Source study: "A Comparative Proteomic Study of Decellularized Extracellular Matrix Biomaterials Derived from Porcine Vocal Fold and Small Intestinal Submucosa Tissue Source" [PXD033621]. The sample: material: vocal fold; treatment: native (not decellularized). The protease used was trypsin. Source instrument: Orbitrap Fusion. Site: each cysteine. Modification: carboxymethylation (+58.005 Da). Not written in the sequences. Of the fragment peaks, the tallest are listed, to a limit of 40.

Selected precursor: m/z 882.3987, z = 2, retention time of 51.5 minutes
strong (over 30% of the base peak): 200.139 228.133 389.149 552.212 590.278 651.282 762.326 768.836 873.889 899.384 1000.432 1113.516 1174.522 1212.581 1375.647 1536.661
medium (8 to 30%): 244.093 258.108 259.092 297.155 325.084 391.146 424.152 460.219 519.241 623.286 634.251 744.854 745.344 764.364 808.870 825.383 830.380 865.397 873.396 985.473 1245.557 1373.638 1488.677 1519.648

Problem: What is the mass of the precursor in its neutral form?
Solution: Subtract 1.00728 from the m/z and multiply the result by 2: 1762.783 Da.

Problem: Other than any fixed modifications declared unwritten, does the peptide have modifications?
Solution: No, none.

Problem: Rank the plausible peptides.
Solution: NICYVITHGDAKDQE (0.99)

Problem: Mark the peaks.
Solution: 200.139: a2; 228.133: b2; 244.093: int(DQ); 258.108: y2-H2O; 259.092: y2-NH3; 325.084: int(CY); 389.149: b3; 391.146: y3; 424.152: int(CYV); 519.241: y4; 552.212: b4; 590.278: y5; 623.286: b11(2+); 634.251: b5-NH3; 651.282: b5; 762.326: y7; 764.364: b6; 768.836: y13(2+); 808.870: b14(2+); 825.383: y14(2+); 873.396: p-H2O(2+); 873.889: p-NH3(2+); 899.384: y8; 1000.432: y9; 1113.516: y10; 1174.522: b10; 1212.581: y11; 1245.557: b11; 1375.647: y12; 1488.677: b13; 1519.648: y13-NH3; 1536.661: y13

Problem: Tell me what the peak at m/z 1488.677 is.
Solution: The ion observed at m/z 1488.677 is b13. It represents the first 13 residues (NICYVITHGDAKD), charge 1+.

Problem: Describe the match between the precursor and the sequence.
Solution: Expected m/z 882.3989; deviation -0.2 ppm.

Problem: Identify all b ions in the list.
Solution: b2, b3, b4, b5, b6, b10, b11, b13 and b14.